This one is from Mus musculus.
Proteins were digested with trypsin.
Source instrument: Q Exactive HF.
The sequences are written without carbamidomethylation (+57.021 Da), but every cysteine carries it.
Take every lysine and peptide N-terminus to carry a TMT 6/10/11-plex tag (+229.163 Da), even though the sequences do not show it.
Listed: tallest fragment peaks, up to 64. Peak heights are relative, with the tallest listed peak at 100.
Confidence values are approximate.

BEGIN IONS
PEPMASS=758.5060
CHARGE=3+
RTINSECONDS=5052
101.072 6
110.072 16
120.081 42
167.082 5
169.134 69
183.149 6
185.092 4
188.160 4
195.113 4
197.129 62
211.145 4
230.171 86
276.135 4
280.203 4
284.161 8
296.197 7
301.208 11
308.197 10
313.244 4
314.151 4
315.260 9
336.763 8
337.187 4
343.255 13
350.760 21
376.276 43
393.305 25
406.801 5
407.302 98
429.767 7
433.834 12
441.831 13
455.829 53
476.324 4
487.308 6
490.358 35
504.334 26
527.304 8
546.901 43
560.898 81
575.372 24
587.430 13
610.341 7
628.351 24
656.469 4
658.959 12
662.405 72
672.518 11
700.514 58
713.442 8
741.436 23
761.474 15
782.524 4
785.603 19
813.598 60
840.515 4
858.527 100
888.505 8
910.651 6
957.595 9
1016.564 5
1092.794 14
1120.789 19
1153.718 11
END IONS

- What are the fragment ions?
  101.072 is imm(Q); 169.134 is internal PV-CO; 183.149 is internal LP-CO; 195.113 is internal PP; 197.129 is internal PV; 211.145 is internal LP; 230.171 is tag ion; 284.161 is internal PVS; 296.197 is internal PVV; 308.197 is internal LPP; 315.260 is a1; 343.255 is b1; 350.760 is b2(2+); 376.276 is y1; 407.302 is b3(2+); 429.767 is y6(2+); 455.829 is b4(2+); 487.308 is y2-NH3; 504.334 is y2; 560.898 is b6(2+); 575.372 is y3; 658.959 is b8(2+); 662.405 is y4; 672.518 is a2; 700.514 is b2; 761.474 is y5; 785.603 is a3; 813.598 is b3; 840.515 is y6-H2O; 858.527 is y6; 910.651 is b4; 957.595 is y7; 1092.794 is a6; 1120.789 is b6; 1153.718 is y9

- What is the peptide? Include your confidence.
  LKLPPIPVVPVSAQK
Confidence: 0.99

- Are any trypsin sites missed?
  1, located after K2.

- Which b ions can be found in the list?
  b1, b2, b3, b4, b6 and b8.

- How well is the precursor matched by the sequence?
  Calculation gives m/z 758.5024, hence an error of +4.7 ppm.